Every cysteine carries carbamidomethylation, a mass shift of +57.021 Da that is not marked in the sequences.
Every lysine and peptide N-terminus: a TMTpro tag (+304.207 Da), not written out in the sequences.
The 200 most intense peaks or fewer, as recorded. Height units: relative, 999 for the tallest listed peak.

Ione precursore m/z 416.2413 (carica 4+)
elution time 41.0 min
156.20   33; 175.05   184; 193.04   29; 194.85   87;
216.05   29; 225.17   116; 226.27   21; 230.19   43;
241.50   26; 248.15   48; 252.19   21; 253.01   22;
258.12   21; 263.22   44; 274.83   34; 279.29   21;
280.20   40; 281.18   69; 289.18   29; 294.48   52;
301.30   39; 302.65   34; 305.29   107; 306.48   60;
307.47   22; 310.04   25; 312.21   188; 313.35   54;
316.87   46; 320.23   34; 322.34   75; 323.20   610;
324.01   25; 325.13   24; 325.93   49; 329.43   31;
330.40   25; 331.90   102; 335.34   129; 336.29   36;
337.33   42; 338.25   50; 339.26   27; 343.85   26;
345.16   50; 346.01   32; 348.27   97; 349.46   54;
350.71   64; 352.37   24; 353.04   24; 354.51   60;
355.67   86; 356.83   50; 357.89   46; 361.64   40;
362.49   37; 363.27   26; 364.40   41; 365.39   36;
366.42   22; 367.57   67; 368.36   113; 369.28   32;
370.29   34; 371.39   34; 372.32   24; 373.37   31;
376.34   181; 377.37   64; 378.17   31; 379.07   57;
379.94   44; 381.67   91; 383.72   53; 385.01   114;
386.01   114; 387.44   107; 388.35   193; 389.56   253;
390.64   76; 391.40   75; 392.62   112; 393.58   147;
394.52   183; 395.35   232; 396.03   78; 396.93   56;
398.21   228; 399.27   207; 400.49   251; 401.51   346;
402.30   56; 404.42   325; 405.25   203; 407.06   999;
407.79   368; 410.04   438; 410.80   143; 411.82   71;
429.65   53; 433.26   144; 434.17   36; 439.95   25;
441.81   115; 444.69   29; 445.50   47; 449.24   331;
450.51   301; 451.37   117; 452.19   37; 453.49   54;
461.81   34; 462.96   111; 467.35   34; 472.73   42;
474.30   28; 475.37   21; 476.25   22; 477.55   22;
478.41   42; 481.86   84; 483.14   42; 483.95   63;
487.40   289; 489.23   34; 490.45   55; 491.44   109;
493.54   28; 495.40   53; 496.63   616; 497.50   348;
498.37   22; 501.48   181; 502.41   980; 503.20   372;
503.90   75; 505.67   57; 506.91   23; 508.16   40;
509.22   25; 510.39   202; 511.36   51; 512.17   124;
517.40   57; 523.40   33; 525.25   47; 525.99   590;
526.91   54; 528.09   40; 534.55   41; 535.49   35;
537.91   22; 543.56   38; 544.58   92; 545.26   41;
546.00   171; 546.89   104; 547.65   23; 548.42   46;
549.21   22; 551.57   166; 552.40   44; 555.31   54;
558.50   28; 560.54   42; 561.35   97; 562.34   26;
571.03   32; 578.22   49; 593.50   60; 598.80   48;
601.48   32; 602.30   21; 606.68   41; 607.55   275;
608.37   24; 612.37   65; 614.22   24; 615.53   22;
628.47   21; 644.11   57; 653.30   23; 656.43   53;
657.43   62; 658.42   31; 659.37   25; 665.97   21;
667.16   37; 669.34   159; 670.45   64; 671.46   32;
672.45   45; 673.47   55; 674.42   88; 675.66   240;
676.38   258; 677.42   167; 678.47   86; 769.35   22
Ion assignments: {"175.05": "y1", "312.21": "y2", "449.24": "y3", "669.34": "y5", "335.34": "y5++", "551.57": "y6++", "376.34": "b1", "433.26": "b2", "561.35": "b3", "525.99": "b5++", "607.55": "b6++", "348.27": "a1", "377.37": "b1 iso1", "434.17": "b2 iso1", "562.34": "b3 iso1", "670.45": "y5 iso1"}
Sequences that fit:
1. AGQKGYHHR [0.99]
Error: -2.8 ppm; Observed mass: 1660.936 Da; Order not shown by the fragments: none

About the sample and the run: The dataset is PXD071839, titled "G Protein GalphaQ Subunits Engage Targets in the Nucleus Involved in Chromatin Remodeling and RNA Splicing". Taxonomy: Homo sapiens. enzyme=trypsin. Spectra were recorded on Orbitrap Fusion using CID fragmentation. MS2 resolution: low (0.5 m/z tolerance).